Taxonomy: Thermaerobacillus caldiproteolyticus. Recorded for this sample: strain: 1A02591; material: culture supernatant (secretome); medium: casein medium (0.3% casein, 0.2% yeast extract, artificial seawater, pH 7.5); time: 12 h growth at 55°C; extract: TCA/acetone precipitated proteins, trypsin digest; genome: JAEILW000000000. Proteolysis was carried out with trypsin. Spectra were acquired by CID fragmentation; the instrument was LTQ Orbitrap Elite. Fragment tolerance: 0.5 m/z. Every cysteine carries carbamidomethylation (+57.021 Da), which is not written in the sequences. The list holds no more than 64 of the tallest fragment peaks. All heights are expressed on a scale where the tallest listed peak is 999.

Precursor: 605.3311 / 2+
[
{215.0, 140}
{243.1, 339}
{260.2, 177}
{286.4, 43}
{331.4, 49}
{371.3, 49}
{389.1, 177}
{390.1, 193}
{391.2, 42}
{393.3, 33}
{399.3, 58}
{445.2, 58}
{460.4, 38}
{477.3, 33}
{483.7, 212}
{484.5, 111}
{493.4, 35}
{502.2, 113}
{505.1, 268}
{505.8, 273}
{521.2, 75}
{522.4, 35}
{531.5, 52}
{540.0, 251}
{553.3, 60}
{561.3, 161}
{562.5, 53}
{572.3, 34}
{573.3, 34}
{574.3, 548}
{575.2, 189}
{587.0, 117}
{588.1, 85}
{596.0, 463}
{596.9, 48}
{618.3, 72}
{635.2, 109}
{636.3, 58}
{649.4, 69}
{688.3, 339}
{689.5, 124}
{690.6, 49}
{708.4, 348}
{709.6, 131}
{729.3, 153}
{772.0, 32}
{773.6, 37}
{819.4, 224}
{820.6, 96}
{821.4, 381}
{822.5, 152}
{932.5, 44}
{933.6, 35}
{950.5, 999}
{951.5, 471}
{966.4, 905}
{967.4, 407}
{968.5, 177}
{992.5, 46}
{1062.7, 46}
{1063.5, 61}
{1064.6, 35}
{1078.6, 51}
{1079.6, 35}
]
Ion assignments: {"y4": 460.4, "y5 +T": 561.3, "y6 +F": 708.4, "y7 +L": 821.4, "y8 +E": 950.5, "y9 +K": 1078.6, "y9++": 540.0, "b2 +MK": 260.2, "b3 +E": 389.1, "b4 +L": 502.2, "b5 +F": 649.4, "b8 +TEL": 992.5, "b9 +A": 1063.5, "y8-H2O": 932.5, "b2-NH3": 243.1, "b3-H2O": 371.3, "parent-H2O++": 596.0, "y5 M+1": 562.5, "y7 M+1": 822.5, "y8 M+1": 951.5, "b9 M+1": 1064.6, "y9 M+1": 1079.6}
Candidate: MKELFTELAK, probability 0.99
Mass error: +0.1 ppm
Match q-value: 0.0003
Source protein: DegV family protein with EDD domain (HNR31_001663, A0A7V9Z6C9)
Residues: 68-77
Measured neutral mass: 1208.648 Da